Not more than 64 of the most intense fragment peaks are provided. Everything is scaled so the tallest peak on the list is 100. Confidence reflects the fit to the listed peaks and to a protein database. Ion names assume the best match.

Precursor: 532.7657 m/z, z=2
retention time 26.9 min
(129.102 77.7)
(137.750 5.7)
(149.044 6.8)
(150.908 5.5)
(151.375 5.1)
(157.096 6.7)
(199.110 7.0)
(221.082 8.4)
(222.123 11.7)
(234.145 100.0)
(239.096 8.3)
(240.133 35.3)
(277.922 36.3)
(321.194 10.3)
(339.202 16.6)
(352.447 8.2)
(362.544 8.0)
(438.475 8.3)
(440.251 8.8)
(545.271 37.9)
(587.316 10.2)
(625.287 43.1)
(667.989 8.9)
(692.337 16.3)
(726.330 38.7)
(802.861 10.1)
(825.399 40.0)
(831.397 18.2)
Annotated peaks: y1-H2O = 129.102, b2-H2O = 222.123, y2 = 234.145, b2 = 240.133, b3-H2O = 321.194, b3 = 339.202, b4 = 440.251, b5 = 587.316, y5 = 625.287, y6 = 726.330, y7 = 825.399
Proposed peptide: [Gln->pyro-Glu]-QKVTFEDSK
Probability correct: 99%
Calculated monoisotopic mass: 1063.5186 Da
Error: -1.6 ppm
Matched intensity: 66%
Source protein: Melanoma inhibitory activity protein 2 (MIA2, Q96PC5)
Residues: 850-858
Species: Homo sapiens
Order taken from the database: Q1-K2, E6-D7, S8-K9

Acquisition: organism=Homo sapiens. The digesting enzyme was trypsin. Fragmented by HCD.